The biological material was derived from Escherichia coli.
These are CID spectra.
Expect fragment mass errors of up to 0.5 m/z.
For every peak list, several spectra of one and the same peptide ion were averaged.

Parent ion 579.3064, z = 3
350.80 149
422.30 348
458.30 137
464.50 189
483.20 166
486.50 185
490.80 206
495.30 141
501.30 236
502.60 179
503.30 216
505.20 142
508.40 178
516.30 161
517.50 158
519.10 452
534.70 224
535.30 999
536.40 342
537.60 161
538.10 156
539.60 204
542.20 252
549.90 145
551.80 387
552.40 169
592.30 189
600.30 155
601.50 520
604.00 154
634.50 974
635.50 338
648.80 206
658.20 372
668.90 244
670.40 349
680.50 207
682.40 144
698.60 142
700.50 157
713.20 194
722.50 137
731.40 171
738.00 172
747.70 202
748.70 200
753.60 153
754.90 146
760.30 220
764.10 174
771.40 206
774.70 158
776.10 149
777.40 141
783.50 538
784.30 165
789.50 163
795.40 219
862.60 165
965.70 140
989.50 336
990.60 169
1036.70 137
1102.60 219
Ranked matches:
1. AVTQTAQACDLVIFGAK	high, 99%
Modifications: none
Elemental formula: C76H126N20O24S
Calculated mass: 1734.8975 Da
Explained intensity: 52%
From protein: Glucose-6-phosphate 1-dehydrogenase (zwf, P0AC53)
Residues: 2-18
Stretches of unproven order: A1-V2, T3-Q4, A6-Q7, G15-A16
Peak assignments:
m/z 422.30: y4
m/z 495.30: b10^2+
m/z 501.30: b5
m/z 519.10: y10^2+
m/z 535.30: y5
m/z 536.40: y5 isotope
m/z 551.80: b11^2+
m/z 601.50: b12^2+
m/z 634.50: y6
m/z 635.50: y6 isotope
m/z 658.20: b13^2+
m/z 668.90: y13^2+
m/z 682.40: b7-H2O
m/z 700.50: b7
m/z 731.40: b14^2+
m/z 771.40: b8
m/z 783.50: y15^2+
m/z 795.40: b16^2+
m/z 862.60: y8
m/z 989.50: b10
m/z 990.60: b10 isotope
m/z 1036.70: y10
m/z 1102.60: b11